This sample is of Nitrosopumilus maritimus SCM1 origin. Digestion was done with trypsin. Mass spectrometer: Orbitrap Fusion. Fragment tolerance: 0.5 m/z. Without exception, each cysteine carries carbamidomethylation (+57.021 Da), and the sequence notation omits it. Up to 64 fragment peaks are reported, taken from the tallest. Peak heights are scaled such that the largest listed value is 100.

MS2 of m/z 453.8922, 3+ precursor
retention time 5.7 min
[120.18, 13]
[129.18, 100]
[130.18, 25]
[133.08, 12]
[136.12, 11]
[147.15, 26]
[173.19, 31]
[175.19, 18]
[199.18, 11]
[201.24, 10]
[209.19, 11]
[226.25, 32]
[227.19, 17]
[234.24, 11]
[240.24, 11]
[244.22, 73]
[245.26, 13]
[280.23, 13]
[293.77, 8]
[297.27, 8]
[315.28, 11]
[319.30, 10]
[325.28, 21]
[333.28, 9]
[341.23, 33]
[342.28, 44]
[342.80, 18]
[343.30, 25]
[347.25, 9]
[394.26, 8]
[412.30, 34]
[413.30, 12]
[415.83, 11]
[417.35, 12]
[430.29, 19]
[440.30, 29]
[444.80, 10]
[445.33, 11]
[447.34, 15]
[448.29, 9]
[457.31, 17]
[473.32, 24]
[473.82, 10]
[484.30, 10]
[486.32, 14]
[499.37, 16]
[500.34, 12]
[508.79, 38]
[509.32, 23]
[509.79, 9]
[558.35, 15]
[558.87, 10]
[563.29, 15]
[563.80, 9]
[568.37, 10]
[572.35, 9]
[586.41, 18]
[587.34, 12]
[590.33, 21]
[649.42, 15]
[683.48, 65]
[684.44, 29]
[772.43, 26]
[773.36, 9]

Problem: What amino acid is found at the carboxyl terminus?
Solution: Residue: lysine (K).

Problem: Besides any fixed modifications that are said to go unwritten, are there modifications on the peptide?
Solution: No, there is none to report.

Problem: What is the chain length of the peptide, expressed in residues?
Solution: Number of residues: 12.

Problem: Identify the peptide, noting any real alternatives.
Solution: DKVSCSPENVPK (secure, 99%)

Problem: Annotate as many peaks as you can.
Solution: y1-H2O = 129.18 | y2 or b2 = 244.22 | y6 = 683.48 | y6 2+ = 342.28 | b4-H2O = 412.30 | y2-H2O = 226.25 | y4-NH3 = 440.30 | y6 13C = 684.44 | y1 = 147.15 | y3 or b3 = 343.30 | y9 2+ or b9 2+ = 509.32 | b3-H2O or y3-H2O = 325.28 | b5 = 590.33 | b4 = 430.29 | y5 = 586.41 | y4 = 457.31 | a3 = 315.28 | y10 2+ or b10 2+ = 558.87 | y5-H2O = 568.37 | b5-H2O = 572.35